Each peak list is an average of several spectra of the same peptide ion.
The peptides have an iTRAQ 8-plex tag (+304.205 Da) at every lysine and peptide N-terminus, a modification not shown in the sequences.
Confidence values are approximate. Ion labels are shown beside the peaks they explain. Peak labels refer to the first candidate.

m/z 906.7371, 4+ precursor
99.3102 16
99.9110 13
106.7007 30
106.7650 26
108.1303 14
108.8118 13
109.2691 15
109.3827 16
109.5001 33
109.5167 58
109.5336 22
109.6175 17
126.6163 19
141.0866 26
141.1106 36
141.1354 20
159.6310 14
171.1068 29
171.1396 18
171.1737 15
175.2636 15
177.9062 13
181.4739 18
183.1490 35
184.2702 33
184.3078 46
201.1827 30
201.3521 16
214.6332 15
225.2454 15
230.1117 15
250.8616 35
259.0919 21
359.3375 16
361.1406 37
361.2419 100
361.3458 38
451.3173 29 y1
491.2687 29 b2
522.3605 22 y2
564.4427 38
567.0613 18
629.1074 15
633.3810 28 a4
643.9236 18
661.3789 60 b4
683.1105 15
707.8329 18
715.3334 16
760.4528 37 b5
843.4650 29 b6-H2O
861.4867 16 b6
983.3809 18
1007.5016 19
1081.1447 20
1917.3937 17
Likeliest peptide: ADGLVTLTPSQDQEASSEVLPINFDGLAK (confidence 0.60)

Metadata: This sample is of Arabidopsis thaliana origin. Fragmentation = HCD.